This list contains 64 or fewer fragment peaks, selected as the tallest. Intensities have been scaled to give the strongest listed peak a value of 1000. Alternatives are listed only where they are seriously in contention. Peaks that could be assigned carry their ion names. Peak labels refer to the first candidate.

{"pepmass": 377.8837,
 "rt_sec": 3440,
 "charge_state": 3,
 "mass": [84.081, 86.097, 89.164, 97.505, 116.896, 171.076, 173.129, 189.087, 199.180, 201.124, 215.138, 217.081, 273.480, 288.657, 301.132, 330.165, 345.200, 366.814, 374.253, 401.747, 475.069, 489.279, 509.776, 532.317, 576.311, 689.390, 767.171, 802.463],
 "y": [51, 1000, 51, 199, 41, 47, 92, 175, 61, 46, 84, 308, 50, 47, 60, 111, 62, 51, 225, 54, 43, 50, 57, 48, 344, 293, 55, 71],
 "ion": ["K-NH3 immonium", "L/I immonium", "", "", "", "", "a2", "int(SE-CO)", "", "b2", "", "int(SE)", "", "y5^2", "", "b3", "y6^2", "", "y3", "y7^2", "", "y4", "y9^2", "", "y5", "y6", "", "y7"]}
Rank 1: LSELLSDARK [near certain]
Modified residues: none; Formula: C48H86N14O17; Calculated monoisotopic mass: 1130.6295 Da; Precursor neutral mass: 1130.629 Da; Order not shown by the fragments: A8-K10

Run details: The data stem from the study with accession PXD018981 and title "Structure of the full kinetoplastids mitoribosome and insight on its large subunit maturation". Species listed for the study: Leishmania tarentolae and Trypanosoma cruzi cruzi. Proteins were proteolysed with trypsin. Mass spectrometer: Q Exactive.